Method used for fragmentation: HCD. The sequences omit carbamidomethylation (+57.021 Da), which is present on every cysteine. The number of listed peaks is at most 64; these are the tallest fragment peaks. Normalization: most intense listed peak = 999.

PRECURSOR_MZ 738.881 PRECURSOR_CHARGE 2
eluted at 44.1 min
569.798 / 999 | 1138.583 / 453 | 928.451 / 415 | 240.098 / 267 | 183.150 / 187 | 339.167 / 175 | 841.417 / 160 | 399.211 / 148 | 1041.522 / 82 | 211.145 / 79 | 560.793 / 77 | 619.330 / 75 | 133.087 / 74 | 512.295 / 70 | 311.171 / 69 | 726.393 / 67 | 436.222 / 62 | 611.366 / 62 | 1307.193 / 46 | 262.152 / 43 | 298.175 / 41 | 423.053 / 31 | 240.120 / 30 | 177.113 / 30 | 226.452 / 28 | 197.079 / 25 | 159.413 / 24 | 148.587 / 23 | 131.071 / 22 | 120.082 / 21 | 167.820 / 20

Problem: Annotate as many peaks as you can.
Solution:
262.152: y2 +SR
399.211: y3 +H
512.295: y4 +I
611.366: y5 +V
726.393: y6 +D
841.417: y7 +D
928.451: y8 +S
1041.522: y9 +L
1138.583: y10 +P
569.798: y10^2
619.330: y11^2 +V
240.098: b2 +(pyro)-QQ
339.167: b3 +V
436.222: b4 +P
560.793: y10-H2O^2
311.171: a3
183.150: int(PL-CO)
211.145: int(PL)
298.175: int(PLS)

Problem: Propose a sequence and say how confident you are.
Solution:
1) (pyro)-QQVPLSDDVIHSR, probability 0.99

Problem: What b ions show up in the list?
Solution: b2, b3 and b4.